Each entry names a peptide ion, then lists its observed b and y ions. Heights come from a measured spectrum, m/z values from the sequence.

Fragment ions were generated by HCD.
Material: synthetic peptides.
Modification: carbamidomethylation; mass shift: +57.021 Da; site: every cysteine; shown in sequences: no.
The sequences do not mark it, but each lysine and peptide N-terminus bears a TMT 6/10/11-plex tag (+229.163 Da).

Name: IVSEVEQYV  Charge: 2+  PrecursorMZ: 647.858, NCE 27
(118.086, 60) y1, (281.150, 609) y2, (409.208, 50) y3, (442.323, 80) b2, (529.355, 30) b3, (538.251, 30) y4, (658.397, 529) b4, (757.466, 809) b5, (886.508, 569) b6, (1014.567, 999) b7

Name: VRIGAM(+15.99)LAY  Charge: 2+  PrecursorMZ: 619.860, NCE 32
(182.081, 345) y1, (253.118, 271) y2, (328.226, 25) b4++, (329.239, 37) b1, (363.745, 62) b5++, (437.263, 444) b6++, (485.340, 37) b2, (493.805, 629) b7++, (529.323, 999) b8++, (598.424, 12) b3
(655.445, 12) b4, (726.482, 49) b5, (873.518, 86) b6, (910.482, 25) y8, (986.602, 62) b7, (1057.639, 49) b8

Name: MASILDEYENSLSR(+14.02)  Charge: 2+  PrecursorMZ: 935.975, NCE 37
(189.135, 729) y1, (276.167, 160) y2, (361.211, 749) b1, (432.248, 529) b2, (519.280, 999) b3, (590.326, 310) y5, (632.364, 589) b4, (745.448, 240) b5, (860.475, 629) b6, (882.432, 280) y7
(989.518, 609) b7, (1011.474, 589) y8, (1126.501, 250) y9, (1152.581, 160) b8, (1239.585, 250) y10, (1439.701, 170) y12, (1510.738, 180) y13

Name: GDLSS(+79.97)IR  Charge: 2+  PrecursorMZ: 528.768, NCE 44
(175.119, 889) y1, (287.192, 60) b1, (288.203, 260) y2, (402.219, 999) b2, (515.303, 350) b3, (602.335, 50) b4

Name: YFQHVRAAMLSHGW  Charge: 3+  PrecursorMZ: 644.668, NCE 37
(205.097, 180) y1, (262.119, 220) y2, (393.234, 110) b1, (399.178, 170) y3, (403.213, 60) b4++, (452.748, 30) b5++, (486.210, 40) y4, (530.798, 80) b6++, (540.302, 60) b2, (601.835, 300) b8++
(667.355, 759) b9++, (668.361, 260) b3, (723.898, 569) b10++, (767.414, 999) b11++, (805.419, 70) b4, (835.943, 50) b12++, (864.454, 30) b13++, (904.488, 40) b5, (1131.626, 40) b7

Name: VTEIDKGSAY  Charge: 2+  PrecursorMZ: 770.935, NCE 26
(329.239, 420) b1, (430.286, 80) b2, (559.329, 220) b3, (572.853, 250) b6++, (601.363, 150) b7++, (644.879, 440) b8++, (672.413, 150) b4, (680.398, 759) b9++, (754.430, 999) y5, (787.440, 949) b5
(869.457, 200) y6, (982.541, 180) y7, (1111.583, 150) y8, (1212.631, 619) y9

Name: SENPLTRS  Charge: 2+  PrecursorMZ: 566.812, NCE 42
(262.151, 30) y2, (317.202, 100) b1, (363.199, 50) y3, (446.245, 300) b2, (514.290, 100) b7++, (560.288, 999) b3, (573.336, 140) y5, (657.341, 110) b4, (687.378, 150) y6, (770.425, 110) b5
(816.421, 60) y7, (871.472, 50) b6

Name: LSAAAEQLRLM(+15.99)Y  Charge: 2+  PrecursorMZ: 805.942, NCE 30
(182.081, 30) y1, (329.117, 140) y2, (343.254, 999) b1, (430.286, 450) b2, (442.201, 50) y3, (501.323, 350) b3, (572.361, 410) b4, (585.346, 669) b9++, (598.302, 60) y4, (641.888, 250) b10++
(643.398, 350) b5, (711.386, 50) y5, (715.405, 320) b11++, (772.440, 470) b6, (839.444, 150) y6, (900.499, 270) b7, (968.487, 50) y7, (1013.583, 120) b8, (1039.524, 80) y8, (1110.561, 90) y9
(1169.684, 20) b9, (1181.598, 60) y10, (1268.630, 190) y11

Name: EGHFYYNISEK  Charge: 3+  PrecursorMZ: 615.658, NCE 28
(277.150, 120) b3++, (350.684, 460) b4++, (376.276, 170) y1, (416.234, 10) b2, (432.216, 519) b5++, (491.774, 10) y6++, (505.318, 200) y2, (513.748, 320) b6++, (553.293, 260) b3, (570.769, 979) b7++
(573.306, 10) y7++, (592.350, 999) y3, (627.311, 310) b8++, (670.827, 50) b9++, (700.362, 130) b4, (705.434, 210) y4, (819.477, 190) y5, (863.425, 80) b5, (982.541, 100) y6, (1026.488, 20) b6
(1140.531, 20) b7, (1145.604, 20) y7